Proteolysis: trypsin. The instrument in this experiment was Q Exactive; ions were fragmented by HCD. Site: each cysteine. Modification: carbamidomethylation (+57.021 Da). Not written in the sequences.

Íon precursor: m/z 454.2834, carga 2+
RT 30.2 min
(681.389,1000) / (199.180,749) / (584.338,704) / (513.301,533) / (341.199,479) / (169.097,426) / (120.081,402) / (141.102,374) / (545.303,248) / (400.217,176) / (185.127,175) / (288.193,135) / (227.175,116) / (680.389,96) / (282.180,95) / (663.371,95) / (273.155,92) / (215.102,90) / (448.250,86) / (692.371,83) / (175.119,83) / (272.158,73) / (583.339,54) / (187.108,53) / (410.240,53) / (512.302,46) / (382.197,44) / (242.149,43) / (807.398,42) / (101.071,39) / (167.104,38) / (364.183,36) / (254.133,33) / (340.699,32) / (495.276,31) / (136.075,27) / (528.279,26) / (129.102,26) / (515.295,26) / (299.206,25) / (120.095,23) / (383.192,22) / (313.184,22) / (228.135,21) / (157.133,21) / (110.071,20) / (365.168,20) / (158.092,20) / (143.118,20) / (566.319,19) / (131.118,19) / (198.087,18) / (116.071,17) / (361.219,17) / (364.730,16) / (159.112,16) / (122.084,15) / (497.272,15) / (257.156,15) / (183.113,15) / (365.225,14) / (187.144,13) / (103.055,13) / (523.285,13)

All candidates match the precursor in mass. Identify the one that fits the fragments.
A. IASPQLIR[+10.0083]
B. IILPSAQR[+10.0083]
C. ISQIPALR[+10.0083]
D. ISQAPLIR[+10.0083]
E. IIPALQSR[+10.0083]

Candidate E: IIPALQSR[+10.0083]. Matches among the b and y ions: 3 for A, 5 for B, 1 for C, 3 for D and 9 for E.

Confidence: 99%
Labelled peaks: 101.071 is Q immonium, 141.102 is internal PA-CO, 169.097 is internal PA, 185.127 is y1, 199.180 is a2, 227.175 is b2, 242.149 is internal LQ, 257.156 is y4^2, 272.158 is y2, 282.180 is internal IPA, 313.184 is internal ALQ, 341.199 is y6^2, 383.192 is y3-NH3, 400.217 is y3, 410.240 is internal PALQ, 497.272 is internal PALQS, 513.301 is y4, 584.338 is y5, 681.389 is y6